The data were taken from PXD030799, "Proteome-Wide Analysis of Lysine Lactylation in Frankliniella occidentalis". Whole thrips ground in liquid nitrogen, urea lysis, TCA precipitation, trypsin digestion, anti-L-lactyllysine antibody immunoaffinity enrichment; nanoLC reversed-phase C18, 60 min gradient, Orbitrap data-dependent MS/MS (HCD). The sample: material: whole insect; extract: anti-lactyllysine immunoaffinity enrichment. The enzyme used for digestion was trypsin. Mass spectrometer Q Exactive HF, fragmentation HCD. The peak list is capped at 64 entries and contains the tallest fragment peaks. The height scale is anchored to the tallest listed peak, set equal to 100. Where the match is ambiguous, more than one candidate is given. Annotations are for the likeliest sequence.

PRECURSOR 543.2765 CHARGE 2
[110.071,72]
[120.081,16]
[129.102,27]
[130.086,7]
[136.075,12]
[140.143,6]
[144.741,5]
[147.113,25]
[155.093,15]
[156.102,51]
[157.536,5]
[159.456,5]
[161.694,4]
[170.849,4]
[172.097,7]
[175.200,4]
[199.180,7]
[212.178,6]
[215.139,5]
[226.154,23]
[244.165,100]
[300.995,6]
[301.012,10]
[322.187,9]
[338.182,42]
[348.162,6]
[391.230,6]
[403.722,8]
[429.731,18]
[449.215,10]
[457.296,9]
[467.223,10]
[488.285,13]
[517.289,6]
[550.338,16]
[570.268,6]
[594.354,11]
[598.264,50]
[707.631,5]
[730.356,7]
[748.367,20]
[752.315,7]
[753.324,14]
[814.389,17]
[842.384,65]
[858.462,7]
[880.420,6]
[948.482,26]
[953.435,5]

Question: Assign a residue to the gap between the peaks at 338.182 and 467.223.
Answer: The peaks are 129.041 apart, matching glutamate (E) with residue mass 129.043.

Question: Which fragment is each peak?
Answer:
244.165 → y2
110.071 → imm. H
842.384 → b6
598.264 → b4
338.182 → b2
129.102 → y1-H2O
948.482 → y7
147.113 → y1
226.154 → y2-H2O
748.367 → y6
814.389 → a6
120.081 → imm. F
488.285 → y4
449.215 → b3-H2O
467.223 → b3
730.356 → y6-H2O
130.086 → y1-NH3
348.162 → b5 2+
391.230 → y3
570.268 → a4

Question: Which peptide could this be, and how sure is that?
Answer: HK[Lactyl]EMPFPK
Match confidence: strong

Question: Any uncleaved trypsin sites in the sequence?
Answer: No missed cleavages.

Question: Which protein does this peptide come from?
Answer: Beta-casein (CSN2, P02666, Bos taurus), residues 121 to 128.

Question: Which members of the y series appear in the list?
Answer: y1, y2, y3, y4, y6 and y7.